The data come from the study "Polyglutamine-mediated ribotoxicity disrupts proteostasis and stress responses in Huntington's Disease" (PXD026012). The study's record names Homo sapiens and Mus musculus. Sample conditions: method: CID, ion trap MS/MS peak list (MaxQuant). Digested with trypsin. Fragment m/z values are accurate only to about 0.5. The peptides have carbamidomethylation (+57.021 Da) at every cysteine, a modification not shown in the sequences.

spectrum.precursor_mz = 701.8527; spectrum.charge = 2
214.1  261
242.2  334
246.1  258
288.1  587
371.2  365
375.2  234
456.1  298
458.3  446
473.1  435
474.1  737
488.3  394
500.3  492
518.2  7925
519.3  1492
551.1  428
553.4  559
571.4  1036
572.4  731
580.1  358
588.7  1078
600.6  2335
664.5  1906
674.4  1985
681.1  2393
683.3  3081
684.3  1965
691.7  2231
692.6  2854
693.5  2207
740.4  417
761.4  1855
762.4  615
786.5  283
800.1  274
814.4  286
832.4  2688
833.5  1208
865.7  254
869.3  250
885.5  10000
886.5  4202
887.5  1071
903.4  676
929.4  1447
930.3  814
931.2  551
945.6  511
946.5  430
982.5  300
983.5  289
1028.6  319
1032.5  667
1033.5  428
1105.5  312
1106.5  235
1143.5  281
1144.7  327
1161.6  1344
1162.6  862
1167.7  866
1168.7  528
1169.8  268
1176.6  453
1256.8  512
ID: LLACIASRPGQCG [99%]
Mods: only the fixed ones | Molecular formula: C57H99N19O18S2 | Error: +3.7 ppm | Cleavages seen: 10 of 12 | Peptide ends: one end was not made by the enzyme | Stretches of unproven order: G10-Q11
Fragment matches:
y5	518.2
y6	674.4
y7	761.4
y8	832.4
y9	945.6
y10	1105.5
y11	1176.6
y11++	588.7
b4	458.3
b5	571.4
b8	885.5
b9	982.5
b11	1167.7
b12++	664.5
y5-H2O	500.3
y8-H2O	814.4
y5 isotope	519.3
y7 isotope	762.4
y8 isotope	833.5
b8 isotope	886.5
y10 isotope	1106.5
b11 isotope	1168.7